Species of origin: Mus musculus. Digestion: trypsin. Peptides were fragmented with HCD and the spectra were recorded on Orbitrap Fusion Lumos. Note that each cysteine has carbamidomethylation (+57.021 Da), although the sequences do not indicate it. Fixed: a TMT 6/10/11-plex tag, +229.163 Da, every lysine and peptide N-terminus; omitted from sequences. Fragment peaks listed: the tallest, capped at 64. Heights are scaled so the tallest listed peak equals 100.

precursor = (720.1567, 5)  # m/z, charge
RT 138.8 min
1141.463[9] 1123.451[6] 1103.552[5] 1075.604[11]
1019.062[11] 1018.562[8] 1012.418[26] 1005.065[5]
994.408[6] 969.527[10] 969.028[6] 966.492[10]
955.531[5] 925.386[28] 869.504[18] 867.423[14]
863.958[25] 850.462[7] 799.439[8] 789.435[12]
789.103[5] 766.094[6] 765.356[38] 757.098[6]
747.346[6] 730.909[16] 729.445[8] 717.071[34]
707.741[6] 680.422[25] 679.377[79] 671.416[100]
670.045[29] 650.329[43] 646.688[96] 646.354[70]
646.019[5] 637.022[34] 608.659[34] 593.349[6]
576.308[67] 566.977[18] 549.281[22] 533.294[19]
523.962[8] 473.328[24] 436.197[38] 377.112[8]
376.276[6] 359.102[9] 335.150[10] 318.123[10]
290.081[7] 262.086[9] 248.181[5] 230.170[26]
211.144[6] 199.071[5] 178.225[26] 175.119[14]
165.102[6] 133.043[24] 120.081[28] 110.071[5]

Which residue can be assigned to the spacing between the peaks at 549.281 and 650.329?
The match is threonine (T): gap 101.048, residue mass 101.048.

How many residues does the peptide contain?
A total of 25 residues.

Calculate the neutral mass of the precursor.
Mass (neutral) 3595.747 Da, computed as (m/z − 1.00728) × 5.

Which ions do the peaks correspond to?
{"b12^3 13C": 646.69, "b13^3": 679.38, "b12^3": 646.35, "b10^3": 576.31, "y5": 650.33, "y6": 765.36, "y3": 436.20, "b11^3": 608.66, "b14^3": 717.07, "imm. F": 120.08, "y7": 925.39, "y8": 1012.42, "tag ion": 230.17, "b10^2": 863.96, "imm. C(cam)": 133.04, "y4": 549.28, "b9^3": 533.29, "b8^2": 730.91, "b5": 867.42, "y1": 175.12, "b13^2 13C": 1019.06, "y2-NH3": 318.12, "y2": 335.15, "b12^2 13C": 969.53, "b6": 966.49, "y9": 1141.46, "int(CES-H2O)": 359.10, "int(TC)": 262.09, "int(CES)": 377.11, "b9^2": 799.44, "b13^2": 1018.56, "int(CE)": 290.08, "b3": 593.35, "y6-H2O": 747.35, "y9-H2O": 1123.45, "b15^3": 766.09, "b12^2": 969.03, "int(PL)": 211.14, "y8-H2O": 994.41, "b7": 1103.55, "imm. H": 110.07}

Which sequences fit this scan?
TVYCNVHKHEPLVLFCESCDTLTCR, 0.99

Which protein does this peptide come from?
Transcription intermediary factor 1-beta (Trim28, Q62318), residues 207 to 231.

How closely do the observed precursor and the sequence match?
Computed m/z 720.1563, giving +0.6 ppm error.

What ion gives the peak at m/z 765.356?
m/z 765.356 represents y6, namely the last 6 residues (DTLTCR), charge 1+.